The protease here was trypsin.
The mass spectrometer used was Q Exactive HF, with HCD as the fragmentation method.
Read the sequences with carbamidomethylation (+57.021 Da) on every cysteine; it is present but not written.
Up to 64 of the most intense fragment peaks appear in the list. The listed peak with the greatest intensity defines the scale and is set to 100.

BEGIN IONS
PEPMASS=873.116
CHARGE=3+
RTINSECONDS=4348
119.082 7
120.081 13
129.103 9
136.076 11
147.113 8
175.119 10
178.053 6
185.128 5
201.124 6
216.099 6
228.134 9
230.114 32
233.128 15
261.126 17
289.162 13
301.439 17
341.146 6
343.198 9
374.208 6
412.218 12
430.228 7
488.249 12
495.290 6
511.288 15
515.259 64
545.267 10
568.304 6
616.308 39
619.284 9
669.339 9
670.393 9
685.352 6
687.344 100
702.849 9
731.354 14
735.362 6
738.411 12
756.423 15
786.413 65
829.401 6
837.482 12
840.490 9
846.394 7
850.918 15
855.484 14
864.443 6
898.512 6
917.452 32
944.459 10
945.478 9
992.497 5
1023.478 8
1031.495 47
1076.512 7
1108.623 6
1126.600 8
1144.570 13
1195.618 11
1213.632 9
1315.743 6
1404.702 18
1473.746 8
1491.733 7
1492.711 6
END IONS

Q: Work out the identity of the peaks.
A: 687.344 is y6 | 786.413 is y7 | 515.259 is y4 | 1031.495 is y9 | 616.308 is y5 | 230.114 is b2 | 917.452 is y8 | 1404.702 is y12 | 261.126 is int(PY) | 511.288 is b5-H2O | 233.128 is int(PY-CO) | 756.423 is b8 | 855.484 is b9 | 1144.570 is y10 | 289.162 is y2 | 837.482 is b9-H2O | 488.249 is int(PYIN) | 412.218 is b4-H2O | 738.411 is b8-H2O | 136.076 is Imm-Y | 1195.618 is b13-H2O | 175.119 is y1 | 228.134 is int(IN) | 1213.632 is b13 | 343.198 is b3 | 702.849 is y12²⁺ | 669.339 is y6-H2O | 1126.600 is b12 | 1473.746 is b15 | 1491.733 is y13 | 430.228 is b4 | 374.208 is int(PYI) | 341.146 is int(PEN) | 568.304 is b6-H2O | 201.124 is int(LS)

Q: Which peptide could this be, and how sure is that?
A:
  TQLSVGGLVN(+0.98)GVSPYINMVATPENR [0.95]

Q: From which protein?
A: chitinase (chia.1, Q7ZVF1), residues 93 to 117.

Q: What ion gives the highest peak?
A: The peak at m/z 687.344 comes from y6, that is, the last 6 residues (ATPENR), charge 1+.